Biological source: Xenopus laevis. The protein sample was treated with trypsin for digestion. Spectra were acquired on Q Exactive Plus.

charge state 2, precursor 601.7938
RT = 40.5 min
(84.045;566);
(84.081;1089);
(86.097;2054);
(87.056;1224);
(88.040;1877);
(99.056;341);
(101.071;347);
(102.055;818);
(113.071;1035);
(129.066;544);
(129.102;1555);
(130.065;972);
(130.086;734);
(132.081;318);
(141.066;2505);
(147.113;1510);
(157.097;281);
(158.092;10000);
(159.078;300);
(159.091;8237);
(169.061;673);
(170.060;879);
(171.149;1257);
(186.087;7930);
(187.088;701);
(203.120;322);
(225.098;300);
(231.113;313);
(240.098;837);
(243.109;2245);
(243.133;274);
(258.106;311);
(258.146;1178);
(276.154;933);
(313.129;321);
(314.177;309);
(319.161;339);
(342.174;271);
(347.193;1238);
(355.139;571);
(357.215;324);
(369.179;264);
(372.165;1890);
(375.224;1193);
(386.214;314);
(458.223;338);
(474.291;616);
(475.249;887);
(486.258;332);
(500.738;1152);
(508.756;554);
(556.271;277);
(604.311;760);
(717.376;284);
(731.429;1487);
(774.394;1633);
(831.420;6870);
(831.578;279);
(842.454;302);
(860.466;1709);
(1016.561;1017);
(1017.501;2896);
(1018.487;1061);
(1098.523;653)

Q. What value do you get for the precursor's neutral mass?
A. 1201.573 Da, the result of (m/z minus 1.00728) times 2.

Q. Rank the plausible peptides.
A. NAWGGLEQAEK, confident

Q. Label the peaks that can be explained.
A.
- 147.113: y_1
- 276.154: y_2
- 347.193: y_3
- 475.249: y_4
- 717.376: y_6
- 774.394: y_7
- 831.420: y_8
- 1017.501: y_9
- 186.087: b_2
- 372.165: b_3
- 129.102: y_1-H2O
- 130.086: y_1-NH3
- 258.146: y_2-H2O
- 458.223: y_4-NH3
- 500.738: y_9-NH3++
- 169.061: b_2-NH3
- 355.139: b_3-NH3
- 87.056: a_1
- 158.092: a_2
- 240.098: EQ-H2O internal
- 243.133: LE internal
- 258.106: EQ internal
- 84.045: imm E-H2O
- 84.081: imm K-NH3
- 86.097: imm L/I
- 101.071: imm Q
- 102.055: imm E
- 159.091: imm W
- 187.088: b_2 13C

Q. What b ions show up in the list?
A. b2 and b3.

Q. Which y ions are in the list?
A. y1, y2, y3, y4, y6, y7, y8 and y9.

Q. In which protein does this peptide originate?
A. Uncharacterized protein LOC431885 isoform X1 (actn1.S, A0A8J0TMH9), residues 364 to 374 (not unique: other genes encoding it, 1).

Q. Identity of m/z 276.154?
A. mz=276.154; ion=y_2; description=the last 2 residues (EK), charge 1+